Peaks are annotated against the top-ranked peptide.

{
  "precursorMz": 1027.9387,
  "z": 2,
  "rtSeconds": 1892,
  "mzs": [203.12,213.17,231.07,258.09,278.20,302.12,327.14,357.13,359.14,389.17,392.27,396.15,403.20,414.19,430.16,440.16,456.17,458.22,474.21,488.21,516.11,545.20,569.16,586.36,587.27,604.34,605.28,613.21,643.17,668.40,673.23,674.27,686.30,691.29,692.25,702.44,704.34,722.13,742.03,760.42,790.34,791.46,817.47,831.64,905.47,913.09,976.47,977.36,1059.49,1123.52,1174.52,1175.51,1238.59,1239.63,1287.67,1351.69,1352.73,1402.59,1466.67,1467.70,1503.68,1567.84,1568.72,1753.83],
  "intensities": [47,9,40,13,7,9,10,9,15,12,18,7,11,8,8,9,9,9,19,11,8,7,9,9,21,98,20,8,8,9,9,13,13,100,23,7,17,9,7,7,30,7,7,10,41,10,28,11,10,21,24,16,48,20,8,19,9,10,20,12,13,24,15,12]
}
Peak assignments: a2 203.12, b2-H2O 213.17, b2 231.07, y2 278.20, b3 302.12, b4 359.14, y3 392.27, b5 488.21, y5-H2O 586.36, y5-NH3 587.27, y5 604.34, y5 isotope 605.28, y6-NH3 674.27, b7-H2O 686.30, y6 691.29, y6 isotope 692.25, b7 704.34, y7 790.34, y7 isotope 791.46, b8 817.47, y8 905.47, y17++ 913.09, y9 976.47, y9 isotope 977.36, y10 1123.52, y11 1238.59, y11 isotope 1239.63, y12 1351.69, y12 isotope 1352.73, y13 1466.67, y13 isotope 1467.70, y14 1567.84, y14 isotope 1568.72, y16 1753.83
Peptide candidates:
#1 VMAGETDIDM(ox)ADVSPDNMK | 0.99
Modifications: oxidation on M10; Calculated mass: 2053.8642 Da; Share of listed intensity explained: 73%; Bond coverage: 15 of 18; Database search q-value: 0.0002; Protein: Extracellular solute-binding protein family 5 (Ccel_1768, B8I2X6); Precursor neutral mass: 2053.863 Da

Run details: Cleaved with trypsin. Tandem mass spectra were obtained on LTQ Orbitrap Elite by means of HCD fragmentation. Fragment m/z values are accurate only to about 0.5.